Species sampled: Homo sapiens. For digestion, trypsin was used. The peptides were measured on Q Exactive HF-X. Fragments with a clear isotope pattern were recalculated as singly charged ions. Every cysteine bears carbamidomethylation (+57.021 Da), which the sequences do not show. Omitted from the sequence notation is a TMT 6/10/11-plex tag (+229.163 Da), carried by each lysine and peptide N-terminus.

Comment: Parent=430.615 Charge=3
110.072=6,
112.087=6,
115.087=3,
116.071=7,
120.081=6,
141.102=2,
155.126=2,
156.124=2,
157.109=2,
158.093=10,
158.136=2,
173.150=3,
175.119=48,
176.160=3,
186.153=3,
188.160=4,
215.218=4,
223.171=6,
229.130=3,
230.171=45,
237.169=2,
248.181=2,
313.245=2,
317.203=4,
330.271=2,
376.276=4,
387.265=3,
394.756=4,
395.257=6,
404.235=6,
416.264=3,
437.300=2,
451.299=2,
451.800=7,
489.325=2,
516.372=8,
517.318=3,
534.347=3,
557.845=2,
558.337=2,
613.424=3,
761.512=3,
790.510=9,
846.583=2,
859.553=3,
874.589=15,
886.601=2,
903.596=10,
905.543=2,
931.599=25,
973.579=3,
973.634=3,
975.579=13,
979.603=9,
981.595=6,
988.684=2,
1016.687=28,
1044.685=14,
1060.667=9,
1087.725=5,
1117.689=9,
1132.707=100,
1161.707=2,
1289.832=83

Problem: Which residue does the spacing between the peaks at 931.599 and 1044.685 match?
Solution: Peak-to-peak difference 113.086; matches leucine or isoleucine (L/I), residue mass 113.084.

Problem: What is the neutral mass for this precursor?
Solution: Neutral mass = 3 × (m/z − 1.00728) = 1288.823 Da.

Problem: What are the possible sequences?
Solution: SSLKGLAR (confident)

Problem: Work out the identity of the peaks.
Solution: 1289.83 [parent], 175.12 [y1], 230.17 [intact tag], 1016.69 [a6], 931.60 [b5], 874.59 [b4], 1044.69 [b6], 158.09 [y1-NH3], 404.24 [b2], 112.09 [R-NH3 immonium], 317.20 [b1], 387.27 [y5^2], 517.32 [b3], 416.26 [y4], 229.13 [y2-NH3], 973.63 [y7], 846.58 [a4], 886.60 [y6], 157.11 [y1-H2O], 489.33 [a3]

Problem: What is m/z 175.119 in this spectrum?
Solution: m/z 175.119 = y1; the last residue (R), charge 1+.

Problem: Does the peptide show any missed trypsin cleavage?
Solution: The sequence shows 1: after K4.

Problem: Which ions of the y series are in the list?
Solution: y1, y4, y5, y6 and y7.